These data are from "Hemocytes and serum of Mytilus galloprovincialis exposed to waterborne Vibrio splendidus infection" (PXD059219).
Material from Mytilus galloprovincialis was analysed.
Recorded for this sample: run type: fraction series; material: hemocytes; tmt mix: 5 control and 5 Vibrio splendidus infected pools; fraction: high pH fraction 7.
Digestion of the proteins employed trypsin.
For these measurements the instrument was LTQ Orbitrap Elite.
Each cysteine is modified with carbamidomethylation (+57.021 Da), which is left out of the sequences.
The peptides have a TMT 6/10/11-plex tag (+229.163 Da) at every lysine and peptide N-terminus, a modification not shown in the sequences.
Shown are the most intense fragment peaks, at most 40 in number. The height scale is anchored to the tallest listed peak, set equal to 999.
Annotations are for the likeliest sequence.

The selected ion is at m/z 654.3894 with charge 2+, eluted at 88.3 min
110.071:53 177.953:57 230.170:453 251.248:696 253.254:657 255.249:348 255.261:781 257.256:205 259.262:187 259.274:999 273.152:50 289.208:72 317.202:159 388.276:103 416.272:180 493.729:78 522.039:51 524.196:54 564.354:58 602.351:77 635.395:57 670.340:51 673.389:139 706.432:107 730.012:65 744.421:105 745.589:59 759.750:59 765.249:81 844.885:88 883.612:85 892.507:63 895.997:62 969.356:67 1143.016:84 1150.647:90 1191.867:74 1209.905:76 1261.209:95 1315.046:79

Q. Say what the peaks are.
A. 230.170 tag ion, 416.272 b2, 317.202 b1, 673.389 b4, 706.432 y5, 744.421 b5, 388.276 a2, 602.351 b3, 289.208 a1, 892.507 y6, 564.354 y3, 635.395 y4

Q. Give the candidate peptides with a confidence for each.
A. SVWAASTK [almost certain, 99%]

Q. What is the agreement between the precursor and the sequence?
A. The calculated m/z is 654.3898, so the error is -0.6 ppm.

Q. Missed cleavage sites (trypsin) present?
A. None present.

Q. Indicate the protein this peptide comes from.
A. non-specific serine/threonine protein kinase (MGAL_10B009719, A0A8B6DTD9), residues 348 to 355.